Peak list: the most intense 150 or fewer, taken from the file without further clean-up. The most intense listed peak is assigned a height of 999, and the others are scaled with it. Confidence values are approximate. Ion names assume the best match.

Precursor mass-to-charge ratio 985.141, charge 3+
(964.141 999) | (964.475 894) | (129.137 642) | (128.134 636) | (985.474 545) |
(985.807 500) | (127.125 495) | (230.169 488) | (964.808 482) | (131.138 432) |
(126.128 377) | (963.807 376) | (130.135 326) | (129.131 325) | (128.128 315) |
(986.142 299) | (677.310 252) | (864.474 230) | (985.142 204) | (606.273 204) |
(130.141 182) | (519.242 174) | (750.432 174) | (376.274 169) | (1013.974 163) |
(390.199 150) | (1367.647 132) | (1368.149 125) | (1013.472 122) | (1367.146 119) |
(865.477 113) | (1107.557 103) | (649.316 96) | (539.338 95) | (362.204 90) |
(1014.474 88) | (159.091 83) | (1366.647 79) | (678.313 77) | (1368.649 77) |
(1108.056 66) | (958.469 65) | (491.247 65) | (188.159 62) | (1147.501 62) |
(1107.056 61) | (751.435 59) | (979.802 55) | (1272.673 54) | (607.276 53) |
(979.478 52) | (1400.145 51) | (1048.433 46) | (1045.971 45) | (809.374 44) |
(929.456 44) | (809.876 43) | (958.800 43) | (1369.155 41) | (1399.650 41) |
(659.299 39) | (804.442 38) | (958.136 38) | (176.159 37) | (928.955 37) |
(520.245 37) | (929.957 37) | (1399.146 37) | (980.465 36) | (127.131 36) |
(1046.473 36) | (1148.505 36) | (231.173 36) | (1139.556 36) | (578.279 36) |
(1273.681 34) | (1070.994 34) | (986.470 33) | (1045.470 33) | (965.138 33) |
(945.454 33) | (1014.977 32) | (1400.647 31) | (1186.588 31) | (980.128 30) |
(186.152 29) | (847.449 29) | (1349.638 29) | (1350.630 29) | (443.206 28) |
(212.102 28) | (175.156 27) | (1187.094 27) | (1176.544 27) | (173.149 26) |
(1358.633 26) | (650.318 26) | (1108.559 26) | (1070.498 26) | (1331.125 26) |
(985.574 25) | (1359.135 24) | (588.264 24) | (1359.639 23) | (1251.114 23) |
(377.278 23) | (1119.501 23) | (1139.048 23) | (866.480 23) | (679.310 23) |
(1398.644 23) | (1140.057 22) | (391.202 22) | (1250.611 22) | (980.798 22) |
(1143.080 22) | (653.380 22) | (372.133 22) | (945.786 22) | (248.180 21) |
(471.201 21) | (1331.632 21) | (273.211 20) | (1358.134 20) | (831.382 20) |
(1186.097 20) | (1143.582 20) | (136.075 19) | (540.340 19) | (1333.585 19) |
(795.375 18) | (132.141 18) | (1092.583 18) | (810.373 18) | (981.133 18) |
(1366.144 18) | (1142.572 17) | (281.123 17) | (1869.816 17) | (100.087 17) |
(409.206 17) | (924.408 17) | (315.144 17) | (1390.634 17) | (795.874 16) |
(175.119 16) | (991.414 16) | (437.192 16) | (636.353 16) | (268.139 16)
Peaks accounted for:
- 126.128: reporter ion
- 127.125: reporter ion
- 127.131: reporter ion
- 128.128: reporter ion
- 128.134: reporter ion
- 129.131: reporter ion
- 129.137: reporter ion
- 130.135: reporter ion
- 130.141: reporter ion
- 131.138: reporter ion
- 132.141: reporter ion 13C
- 136.075: immonium Y
- 159.091: immonium W
- 230.169: whole tag
- 231.173: whole tag 13C
- 362.204: a1
- 372.133: internal-PGC[+57.0215]G
- 376.274: y1
- 377.278: y1 13C
- 390.199: b1
- 391.202: b1 13C
- 471.201: internal-PGC[+57.0215]GV
- 491.247: a2
- 519.242: b2
- 520.245: b2 13C
- 539.338: y2
- 540.340: y2 13C
- 578.279: a3
- 588.264: b3-H2O
- 606.273: b3
- 607.276: b3 13C
- 636.353: y3-NH3
- 649.316: a4
- 650.318: a4 13C
- 653.380: y3
- 659.299: b4-H2O
- 677.310: b4
- 678.313: b4 13C
- 750.432: y4
- 751.435: y4 13C
- 809.374: b12++
- 809.876: b12++ 13C
- 810.373: b12++ 13C2
- 831.382: b6
- 847.449: y5-NH3
- 864.474: y5
- 865.477: y5 13C
- 866.480: y5 13C2
- 963.807: prec-CH4SO+++
- 964.141: prec-CH4SO+++ 13C
- 964.475: prec-CH4SO+++ 13C2
- 964.808: prec-CH4SO+++ 13C3
- 985.142: prec+++
- 985.474: prec+++ 13C
- 985.807: prec+++ 13C2
- 986.142: prec+++ 13C3
- 991.414: b7
- 1045.470: b16++
- 1045.971: b16++ 13C
- 1046.473: b16++ 13C2
- 1048.433: b8
- 1092.583: y7
- 1107.056: y17-CH4SO++
- 1107.557: y17-CH4SO++ 13C
- 1108.056: y17-CH4SO++ 13C2
- 1108.559: y17-CH4SO++ 13C3
- 1119.501: a9
- 1139.048: y17++
- 1139.556: y17++ 13C
- 1140.057: y17++ 13C2
- 1147.501: b9
- 1148.505: b9 13C
- 1272.673: y9-CH4SO
- 1273.681: y9-CH4SO 13C
- 1333.585: b10
ID: [+229.1629]-C[+57.0215]ESAPGC[+57.0215]GVWQRPM[+15.9949]IDNPNYK[+229.1629]
Probability: 99%
Modified residues: a TMT 6/10/11-plex tag on the N-terminus, carbamidomethylation on C1, carbamidomethylation on C7, oxidation on M14 and a TMT 6/10/11-plex tag on K21
Chemical formula: C121[13C]8H199N33[15N]2O38S3
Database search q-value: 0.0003
From protein: Calnexin (Canx, P35564)
Residues: 361-381
Taxon: Mus musculus
Order not fixed by the main ion series: P5-G6, Q11-R12, P13-M14, I15-D16

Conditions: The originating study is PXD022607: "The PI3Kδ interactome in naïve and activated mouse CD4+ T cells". The sample analysed here came from Mus musculus. Conditions of this sample: material: CD4+ T cell blasts; extract: streptavidin affinity purification; mixed: p110δ-AviTag vs control pull-down, unstimulated vs TCR-stimulated. Proteins were subjected to digestion with trypsin. Instrument: Q Exactive Plus (fragmentation by HCD).